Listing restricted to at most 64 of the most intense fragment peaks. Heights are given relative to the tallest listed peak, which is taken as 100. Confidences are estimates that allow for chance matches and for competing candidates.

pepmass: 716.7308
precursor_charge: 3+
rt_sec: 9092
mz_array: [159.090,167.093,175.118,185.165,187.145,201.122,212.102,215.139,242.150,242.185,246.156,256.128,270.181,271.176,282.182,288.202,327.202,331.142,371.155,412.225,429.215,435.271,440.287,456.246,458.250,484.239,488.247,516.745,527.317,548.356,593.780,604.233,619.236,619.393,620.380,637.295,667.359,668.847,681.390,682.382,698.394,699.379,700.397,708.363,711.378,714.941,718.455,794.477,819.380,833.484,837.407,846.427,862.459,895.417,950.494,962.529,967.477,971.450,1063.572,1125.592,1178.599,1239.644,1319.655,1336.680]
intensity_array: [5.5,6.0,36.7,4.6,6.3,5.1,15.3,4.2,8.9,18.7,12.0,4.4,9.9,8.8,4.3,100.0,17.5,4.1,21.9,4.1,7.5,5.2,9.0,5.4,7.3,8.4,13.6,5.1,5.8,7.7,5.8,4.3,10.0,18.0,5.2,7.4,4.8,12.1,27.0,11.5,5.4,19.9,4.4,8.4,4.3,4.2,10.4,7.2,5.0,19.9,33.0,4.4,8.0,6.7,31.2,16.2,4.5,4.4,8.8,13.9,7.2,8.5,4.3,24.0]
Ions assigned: y1 at 175.118, y2 at 288.202, y3 at 435.271, y4 at 548.356, y5 at 619.393, y6 at 718.455, y7 at 833.484, y8 at 962.529, y9 at 1125.592, y10 at 1239.644, y11 at 1336.680, y11++ at 668.847, b2 at 270.181, b3 at 327.202, b4 at 440.287, b5 at 527.317, y2-NH3 at 271.176, y11-NH3 at 1319.655, y15-NH3++ at 846.427, b7-H2O at 681.390, b8-H2O at 794.477, a2 at 242.185, internal TL-CO at 187.145, internal LS at 201.122, internal PN at 212.102, internal TL at 215.139, internal LPNY at 488.247, internal PNYED at 619.236
Proposed sequence: (+57.02)-LVGLSATLPNYEDVALFLR (moderate)
Observed mass: 2147.171 Da

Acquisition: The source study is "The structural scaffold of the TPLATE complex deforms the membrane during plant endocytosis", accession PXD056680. The material is from Arabidopsis thaliana. Purified TPLATE complex crosslinked with DSSO in solution, reduced, alkylated, Trypsin/LysC digested; nanoLC on 50 cm μPAC C18 column, Orbitrap Fusion Lumos data-dependent acquisition with stepped HCD. The protease used was trypsin.